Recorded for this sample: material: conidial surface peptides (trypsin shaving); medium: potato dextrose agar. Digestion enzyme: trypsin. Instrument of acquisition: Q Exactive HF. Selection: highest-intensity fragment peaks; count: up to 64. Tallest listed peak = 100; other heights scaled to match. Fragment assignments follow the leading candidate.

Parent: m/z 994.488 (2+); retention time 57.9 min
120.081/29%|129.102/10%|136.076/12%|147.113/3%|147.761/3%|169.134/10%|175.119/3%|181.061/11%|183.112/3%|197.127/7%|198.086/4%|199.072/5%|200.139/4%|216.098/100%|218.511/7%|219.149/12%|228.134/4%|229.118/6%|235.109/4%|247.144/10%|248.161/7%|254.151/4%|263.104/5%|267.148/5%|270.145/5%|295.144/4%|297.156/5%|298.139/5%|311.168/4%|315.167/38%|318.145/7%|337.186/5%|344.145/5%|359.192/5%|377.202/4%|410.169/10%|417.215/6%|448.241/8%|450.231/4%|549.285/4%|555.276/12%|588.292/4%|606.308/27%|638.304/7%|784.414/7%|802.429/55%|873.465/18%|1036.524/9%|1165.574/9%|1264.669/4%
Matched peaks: 147.113 [y1 +K]; 248.161 [y2 +T]; 377.202 [y3 +E]; 448.241 [y4 +A]; 549.285 [y5 +T]; 606.308 [y6 +G]; 802.429 [y8 +PV]; 873.465 [y9 +A]; 1036.524 [y10 +Y]; 1165.574 [y11 +E]; 216.098 [b2 +SQ]; 315.167 [b3 +V]; 129.102 [y1-H2O]; 359.192 [y3-H2O]; 588.292 [y6-H2O]; 784.414 [y8-H2O]; 198.086 [b2-H2O]; 199.072 [b2-NH3]; 297.156 [b3-H2O]; 298.139 [b3-NH3]; 169.134 [int PV-CO]; 197.127 [int PV]; 200.139 [int QV-CO]; 219.149 [int VF-CO]; 228.134 [int QV]; 229.118 [int VE]; 235.109 [int YA]; 247.144 [int VF]; 254.151 [int PVG]; 263.104 [int FD]; 267.148 [int FF-CO]; 295.144 [int FF]; 344.145 [int DVE]; 410.169 [int FFD]; 555.276 [int PVGTAE]; 120.081 [F immonium]; 136.076 [Y immonium]
Candidate: SQVFFDVEYAPVGTAETK
ID confidence: 99%
Modifications: none; Chemical formula: C91H134N20O30; Share of listed intensity explained: 87%; Precursor neutral mass: 1986.961 Da